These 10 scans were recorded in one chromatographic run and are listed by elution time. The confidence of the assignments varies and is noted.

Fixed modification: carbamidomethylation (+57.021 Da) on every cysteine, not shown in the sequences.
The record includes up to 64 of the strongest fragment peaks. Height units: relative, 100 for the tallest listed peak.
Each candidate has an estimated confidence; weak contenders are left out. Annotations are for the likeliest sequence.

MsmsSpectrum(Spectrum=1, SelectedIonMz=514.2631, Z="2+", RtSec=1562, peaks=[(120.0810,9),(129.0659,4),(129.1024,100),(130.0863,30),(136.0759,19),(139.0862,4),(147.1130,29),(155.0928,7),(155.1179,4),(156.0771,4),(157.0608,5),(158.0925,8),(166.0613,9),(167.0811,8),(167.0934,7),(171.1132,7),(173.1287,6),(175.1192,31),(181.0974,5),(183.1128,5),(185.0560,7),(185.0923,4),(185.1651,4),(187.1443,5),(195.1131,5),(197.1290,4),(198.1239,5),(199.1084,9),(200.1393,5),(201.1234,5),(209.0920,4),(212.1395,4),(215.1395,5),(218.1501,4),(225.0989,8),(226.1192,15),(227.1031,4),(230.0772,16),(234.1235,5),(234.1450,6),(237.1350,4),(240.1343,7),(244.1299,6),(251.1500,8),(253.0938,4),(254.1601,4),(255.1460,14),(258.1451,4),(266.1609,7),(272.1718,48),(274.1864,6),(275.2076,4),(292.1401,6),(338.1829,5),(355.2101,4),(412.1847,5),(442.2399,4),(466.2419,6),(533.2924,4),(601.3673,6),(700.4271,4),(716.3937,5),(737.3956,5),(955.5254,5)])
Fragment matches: none made
Interpretation: no peptide assigned

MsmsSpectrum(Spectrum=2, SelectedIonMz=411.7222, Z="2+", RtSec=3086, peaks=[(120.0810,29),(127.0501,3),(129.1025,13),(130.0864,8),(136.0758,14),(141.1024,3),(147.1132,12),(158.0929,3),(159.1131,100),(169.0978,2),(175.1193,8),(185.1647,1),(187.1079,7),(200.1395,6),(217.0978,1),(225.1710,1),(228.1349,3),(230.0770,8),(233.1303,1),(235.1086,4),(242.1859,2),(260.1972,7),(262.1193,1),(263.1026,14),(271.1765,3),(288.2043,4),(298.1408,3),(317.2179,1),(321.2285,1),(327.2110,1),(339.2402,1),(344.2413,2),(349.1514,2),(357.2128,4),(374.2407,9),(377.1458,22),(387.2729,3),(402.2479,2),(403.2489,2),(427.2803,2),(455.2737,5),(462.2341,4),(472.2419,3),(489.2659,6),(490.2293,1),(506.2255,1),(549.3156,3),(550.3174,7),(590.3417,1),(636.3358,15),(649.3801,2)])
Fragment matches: y1 (147.1132); y2 (260.1972); y3 (374.2407); y4 (489.2659); y5 (636.3358); b2 (187.1079); y1-H2O (129.1025); y1-NH3 (130.0864); y2-H2O (242.1859); y3-NH3 (357.2128); y4-NH3 (472.2419); b2-H2O (169.0978); a2 (159.1131); internal NL-CO (200.1395); internal NL (228.1349); internal DN (230.0770); internal FD-CO (235.1086); internal FD (263.1026); internal FDN (377.1458); internal FDNL (490.2293); immonium F (120.0810)
Interpretation: SVFDNLK
Confidence: 85%
Alternative assignments: another sequence or form (15%)

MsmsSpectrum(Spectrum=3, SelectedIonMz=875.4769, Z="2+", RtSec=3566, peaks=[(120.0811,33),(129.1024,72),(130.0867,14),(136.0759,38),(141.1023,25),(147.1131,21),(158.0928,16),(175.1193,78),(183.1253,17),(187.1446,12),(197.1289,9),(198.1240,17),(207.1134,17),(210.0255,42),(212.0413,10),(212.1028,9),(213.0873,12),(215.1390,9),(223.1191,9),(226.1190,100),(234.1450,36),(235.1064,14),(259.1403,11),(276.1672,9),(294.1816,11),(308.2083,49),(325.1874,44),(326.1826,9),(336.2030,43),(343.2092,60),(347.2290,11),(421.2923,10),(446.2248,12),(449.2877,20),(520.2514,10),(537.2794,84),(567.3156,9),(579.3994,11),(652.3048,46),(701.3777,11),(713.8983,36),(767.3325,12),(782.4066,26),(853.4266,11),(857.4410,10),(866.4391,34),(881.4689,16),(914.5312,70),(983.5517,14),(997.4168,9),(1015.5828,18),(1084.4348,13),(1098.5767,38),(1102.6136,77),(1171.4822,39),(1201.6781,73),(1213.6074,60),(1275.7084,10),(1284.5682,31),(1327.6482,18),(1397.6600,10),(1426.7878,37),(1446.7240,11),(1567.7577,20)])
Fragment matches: none made
Interpretation: not identified

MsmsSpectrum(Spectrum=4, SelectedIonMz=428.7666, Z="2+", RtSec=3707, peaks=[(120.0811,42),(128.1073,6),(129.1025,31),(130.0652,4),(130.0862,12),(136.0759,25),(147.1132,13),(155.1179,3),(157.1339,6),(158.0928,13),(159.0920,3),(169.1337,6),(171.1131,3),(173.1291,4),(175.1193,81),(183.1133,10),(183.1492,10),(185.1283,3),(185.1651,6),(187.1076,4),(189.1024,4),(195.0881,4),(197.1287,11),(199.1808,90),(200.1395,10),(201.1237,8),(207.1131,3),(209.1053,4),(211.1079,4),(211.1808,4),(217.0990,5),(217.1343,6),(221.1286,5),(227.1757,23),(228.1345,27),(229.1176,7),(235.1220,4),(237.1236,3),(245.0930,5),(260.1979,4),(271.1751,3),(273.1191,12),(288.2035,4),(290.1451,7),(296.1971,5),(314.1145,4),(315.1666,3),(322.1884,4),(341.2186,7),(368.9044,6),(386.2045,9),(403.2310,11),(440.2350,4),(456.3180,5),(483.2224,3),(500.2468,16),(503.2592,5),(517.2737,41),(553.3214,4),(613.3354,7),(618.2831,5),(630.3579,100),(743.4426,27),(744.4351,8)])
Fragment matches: y1 (175.1193); y2 (290.1451); y3 (403.2310); y4 (517.2737); y5 (630.3579); y6 (743.4426); b2 (227.1757); y1-NH3 (158.0928); y2-NH3 (273.1191); y3-NH3 (386.2045); y4-NH3 (500.2468); y5-NH3 (613.3354); a2 (199.1808); internal LN-CO (200.1395); internal LD-CO (201.1237); internal LN (228.1345); internal LD (229.1176); internal LLN (341.2186)
Interpretation: LLLNLDR
Confidence: 98%

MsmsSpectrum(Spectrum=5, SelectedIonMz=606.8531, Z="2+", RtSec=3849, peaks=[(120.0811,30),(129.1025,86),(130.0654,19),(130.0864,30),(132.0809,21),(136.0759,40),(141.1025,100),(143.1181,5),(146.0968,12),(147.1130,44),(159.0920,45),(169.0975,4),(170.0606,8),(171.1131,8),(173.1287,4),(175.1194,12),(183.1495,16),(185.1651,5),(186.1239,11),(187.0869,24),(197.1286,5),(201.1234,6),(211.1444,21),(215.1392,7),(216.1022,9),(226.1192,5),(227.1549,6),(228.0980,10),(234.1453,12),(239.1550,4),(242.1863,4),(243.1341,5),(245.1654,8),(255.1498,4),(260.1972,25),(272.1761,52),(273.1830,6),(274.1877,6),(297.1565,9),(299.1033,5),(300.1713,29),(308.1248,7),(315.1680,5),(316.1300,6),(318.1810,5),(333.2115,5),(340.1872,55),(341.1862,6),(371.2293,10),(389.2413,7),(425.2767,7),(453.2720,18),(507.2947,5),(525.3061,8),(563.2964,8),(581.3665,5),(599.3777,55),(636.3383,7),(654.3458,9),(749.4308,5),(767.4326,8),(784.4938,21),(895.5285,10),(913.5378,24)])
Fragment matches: none made
Interpretation: unknown

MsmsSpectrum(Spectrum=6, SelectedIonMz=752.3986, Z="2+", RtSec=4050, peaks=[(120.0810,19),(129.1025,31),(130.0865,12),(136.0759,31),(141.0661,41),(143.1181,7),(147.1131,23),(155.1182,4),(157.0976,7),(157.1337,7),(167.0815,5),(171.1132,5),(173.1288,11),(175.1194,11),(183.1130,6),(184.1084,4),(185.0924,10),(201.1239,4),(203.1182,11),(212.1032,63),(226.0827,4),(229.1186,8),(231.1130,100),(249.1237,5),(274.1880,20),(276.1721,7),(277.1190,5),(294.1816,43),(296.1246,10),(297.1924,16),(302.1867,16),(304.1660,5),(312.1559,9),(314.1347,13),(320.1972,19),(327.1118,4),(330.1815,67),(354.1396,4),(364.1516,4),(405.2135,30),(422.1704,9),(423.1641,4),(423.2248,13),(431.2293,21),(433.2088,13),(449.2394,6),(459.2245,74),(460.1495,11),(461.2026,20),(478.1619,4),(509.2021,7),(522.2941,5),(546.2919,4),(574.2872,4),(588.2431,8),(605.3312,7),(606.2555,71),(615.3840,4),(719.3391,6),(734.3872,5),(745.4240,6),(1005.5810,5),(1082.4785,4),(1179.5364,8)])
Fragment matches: none made
Interpretation: unidentified

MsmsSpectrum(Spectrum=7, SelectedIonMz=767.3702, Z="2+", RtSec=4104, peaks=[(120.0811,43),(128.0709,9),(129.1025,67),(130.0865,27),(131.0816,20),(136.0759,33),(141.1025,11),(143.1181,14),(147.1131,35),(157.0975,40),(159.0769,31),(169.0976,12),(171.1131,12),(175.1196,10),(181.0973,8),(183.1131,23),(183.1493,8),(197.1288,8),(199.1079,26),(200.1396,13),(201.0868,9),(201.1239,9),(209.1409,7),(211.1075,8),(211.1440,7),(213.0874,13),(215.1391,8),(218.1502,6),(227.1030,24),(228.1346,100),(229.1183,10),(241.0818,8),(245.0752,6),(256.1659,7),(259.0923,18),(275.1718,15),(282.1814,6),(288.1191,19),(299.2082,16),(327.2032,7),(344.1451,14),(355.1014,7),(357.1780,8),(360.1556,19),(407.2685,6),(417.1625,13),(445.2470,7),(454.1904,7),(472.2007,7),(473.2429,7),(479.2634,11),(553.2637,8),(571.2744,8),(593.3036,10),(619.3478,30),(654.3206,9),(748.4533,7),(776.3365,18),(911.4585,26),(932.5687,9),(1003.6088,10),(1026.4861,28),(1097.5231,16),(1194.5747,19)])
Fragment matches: none made
Interpretation: not identified

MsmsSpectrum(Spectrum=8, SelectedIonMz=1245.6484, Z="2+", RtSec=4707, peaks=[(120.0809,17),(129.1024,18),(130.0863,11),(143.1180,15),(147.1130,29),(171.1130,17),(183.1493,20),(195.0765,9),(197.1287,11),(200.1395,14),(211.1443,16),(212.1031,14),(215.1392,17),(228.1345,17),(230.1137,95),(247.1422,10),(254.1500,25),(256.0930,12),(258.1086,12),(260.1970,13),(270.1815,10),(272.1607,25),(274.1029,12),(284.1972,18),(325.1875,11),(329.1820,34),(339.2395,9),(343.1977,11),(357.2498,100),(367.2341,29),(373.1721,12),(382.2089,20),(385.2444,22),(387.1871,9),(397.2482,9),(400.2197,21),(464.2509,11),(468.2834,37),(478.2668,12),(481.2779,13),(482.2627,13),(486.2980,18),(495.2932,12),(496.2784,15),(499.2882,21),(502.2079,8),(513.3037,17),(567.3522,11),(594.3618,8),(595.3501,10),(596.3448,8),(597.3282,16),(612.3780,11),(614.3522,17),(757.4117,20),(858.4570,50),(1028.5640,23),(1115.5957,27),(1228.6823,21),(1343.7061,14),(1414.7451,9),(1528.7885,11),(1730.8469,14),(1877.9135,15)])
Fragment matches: none made
Interpretation: unassigned

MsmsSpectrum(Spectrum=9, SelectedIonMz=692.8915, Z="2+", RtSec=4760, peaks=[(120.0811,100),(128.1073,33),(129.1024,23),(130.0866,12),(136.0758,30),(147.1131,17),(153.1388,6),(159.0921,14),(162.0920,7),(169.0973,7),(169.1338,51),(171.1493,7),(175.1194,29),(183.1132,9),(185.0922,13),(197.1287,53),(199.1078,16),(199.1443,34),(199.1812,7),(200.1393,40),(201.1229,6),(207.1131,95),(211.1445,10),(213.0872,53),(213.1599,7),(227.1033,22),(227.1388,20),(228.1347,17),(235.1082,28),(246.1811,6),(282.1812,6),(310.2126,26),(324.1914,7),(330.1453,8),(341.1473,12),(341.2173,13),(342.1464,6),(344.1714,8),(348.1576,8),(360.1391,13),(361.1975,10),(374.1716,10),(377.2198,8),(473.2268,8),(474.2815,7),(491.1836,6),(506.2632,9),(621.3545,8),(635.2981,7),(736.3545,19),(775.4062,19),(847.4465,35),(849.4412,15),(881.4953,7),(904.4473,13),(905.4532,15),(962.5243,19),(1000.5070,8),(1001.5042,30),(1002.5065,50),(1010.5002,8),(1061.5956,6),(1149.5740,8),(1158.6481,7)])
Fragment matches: y1 (147.1131); y8 (881.4953); b2 (228.1347); b3 (341.2173); y1-H2O (129.1024); y1-NH3 (130.0866); b3-NH3 (324.1914); a2 (200.1393); immonium F (120.0811); immonium Y (136.0758)
Interpretation: NLLYGFGNVLFK
Confidence: 25%
Alternative assignments: another sequence or form (75%)

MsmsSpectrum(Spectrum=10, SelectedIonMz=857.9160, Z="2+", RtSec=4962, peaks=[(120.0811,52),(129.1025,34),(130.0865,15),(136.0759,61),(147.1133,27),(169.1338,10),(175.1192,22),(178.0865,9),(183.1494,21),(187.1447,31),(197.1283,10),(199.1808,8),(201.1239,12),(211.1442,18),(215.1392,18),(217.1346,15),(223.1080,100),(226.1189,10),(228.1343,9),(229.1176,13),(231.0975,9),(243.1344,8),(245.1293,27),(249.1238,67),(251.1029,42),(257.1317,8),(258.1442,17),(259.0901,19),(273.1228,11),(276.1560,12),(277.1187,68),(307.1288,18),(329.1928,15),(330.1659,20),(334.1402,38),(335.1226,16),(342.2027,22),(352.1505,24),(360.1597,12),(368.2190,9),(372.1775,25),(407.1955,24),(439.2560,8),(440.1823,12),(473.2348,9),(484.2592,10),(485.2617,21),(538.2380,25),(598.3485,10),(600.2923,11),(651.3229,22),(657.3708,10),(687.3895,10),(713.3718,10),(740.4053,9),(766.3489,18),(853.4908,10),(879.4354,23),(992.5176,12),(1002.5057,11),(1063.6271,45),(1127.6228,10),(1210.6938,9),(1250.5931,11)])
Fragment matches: none made
Interpretation: no peptide assigned

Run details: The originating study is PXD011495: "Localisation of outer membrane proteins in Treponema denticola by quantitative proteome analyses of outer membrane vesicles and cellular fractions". The sample under study is from Treponema denticola ATCC 35405. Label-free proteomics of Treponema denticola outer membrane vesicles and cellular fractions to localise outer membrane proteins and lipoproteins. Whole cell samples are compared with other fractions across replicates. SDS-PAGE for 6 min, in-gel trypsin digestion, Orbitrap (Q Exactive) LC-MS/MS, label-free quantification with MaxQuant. Recorded for this sample: strain: ATCC 35405. Proteolysis was carried out with trypsin. How were the spectra acquired? On Q Exactive, using HCD.